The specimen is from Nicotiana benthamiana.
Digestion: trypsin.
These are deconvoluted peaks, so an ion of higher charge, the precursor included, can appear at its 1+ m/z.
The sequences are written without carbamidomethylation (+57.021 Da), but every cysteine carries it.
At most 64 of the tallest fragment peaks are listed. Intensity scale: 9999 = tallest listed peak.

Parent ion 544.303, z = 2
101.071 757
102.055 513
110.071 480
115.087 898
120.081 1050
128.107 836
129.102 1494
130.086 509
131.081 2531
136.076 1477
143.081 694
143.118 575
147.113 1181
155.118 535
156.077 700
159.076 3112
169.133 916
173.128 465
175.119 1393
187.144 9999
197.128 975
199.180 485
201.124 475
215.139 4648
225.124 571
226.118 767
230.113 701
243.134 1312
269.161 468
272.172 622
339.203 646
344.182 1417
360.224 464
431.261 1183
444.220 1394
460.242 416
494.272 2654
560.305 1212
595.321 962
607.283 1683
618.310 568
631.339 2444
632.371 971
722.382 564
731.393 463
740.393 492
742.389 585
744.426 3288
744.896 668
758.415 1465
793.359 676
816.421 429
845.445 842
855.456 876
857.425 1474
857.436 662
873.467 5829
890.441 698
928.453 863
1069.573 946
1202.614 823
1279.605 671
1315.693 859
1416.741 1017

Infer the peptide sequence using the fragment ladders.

Precursor neutral mass is 1086.591 Da (m/z 544.303, charge state 2+).

y ions read from the C-terminal end; the starting point is water plus a proton (19.018):
y1 147.113: +128.095 = K
y3 360.224: +213.111 = a gap (could be G + R, or N + V, in either order)
y4 431.261: +71.037 = A
y5 560.305: +129.044 = E
y6 631.339: +71.034 = A
y7 744.426: +113.087 = L/I
y8 873.467: +129.041 = E
From the last y ion up to MH+: 214.13 = a gap (could be L/I + T, in either order)

Stepping through the b ions from the N-terminus, beginning from a proton (1.007):
b2 215.139: +214.132 = a gap (could be L/I + T, in either order)
b3 344.182: +129.043 = E

Combined: [gap 214.132]ELAEA[gap 213.111]K. These steps give only the mass of each gap. I and L are not distinguished.

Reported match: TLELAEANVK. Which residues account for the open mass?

Gap 214.132 -> TL (214.132)
Gap 213.111 -> NV (213.111)
Calculated mass 1086.592 Da; observed 1086.591 Da.

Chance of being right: 0.99
Assigned peaks:
102.055	E immonium
129.102	y1-H2O
130.086	y1-NH3
147.113	y1
187.144	a2
197.128	b2-H2O
215.139	b2
225.124	LE-H2O internal
243.134	LE internal
344.182	b3
360.224	y3
431.261	y4
560.305	y5
631.339	y6
744.426	y7
855.456	y8-H2O
873.467	y8